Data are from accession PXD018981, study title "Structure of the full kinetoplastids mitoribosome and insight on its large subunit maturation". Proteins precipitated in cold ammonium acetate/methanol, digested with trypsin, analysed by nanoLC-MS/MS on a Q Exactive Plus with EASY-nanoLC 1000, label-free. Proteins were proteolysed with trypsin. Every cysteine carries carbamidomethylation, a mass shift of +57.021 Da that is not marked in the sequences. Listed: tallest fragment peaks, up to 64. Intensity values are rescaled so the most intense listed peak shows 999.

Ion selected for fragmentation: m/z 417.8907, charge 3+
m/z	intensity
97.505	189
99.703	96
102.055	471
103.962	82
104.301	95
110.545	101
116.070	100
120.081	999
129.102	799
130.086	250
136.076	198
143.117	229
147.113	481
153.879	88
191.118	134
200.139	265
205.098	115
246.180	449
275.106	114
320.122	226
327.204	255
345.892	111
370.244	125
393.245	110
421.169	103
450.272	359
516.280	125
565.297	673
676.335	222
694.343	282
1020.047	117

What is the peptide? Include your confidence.
AKAVSTEDGFVK (0.99)

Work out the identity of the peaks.
Imm-F	120.081
y1-H2O	129.102
y5	565.297
y1	147.113
Imm-E	102.055
y2	246.180
y4	450.272
y6	694.343
b2	200.139
y1-NH3	130.086
internal DGF	320.122
y6-H2O	676.335
b4	370.244
internal GF	205.098
y3	393.245

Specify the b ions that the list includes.
b2 and b4.

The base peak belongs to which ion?
m/z: 120.081 | Ion: Imm-F | Description: the immonium ion of phenylalanine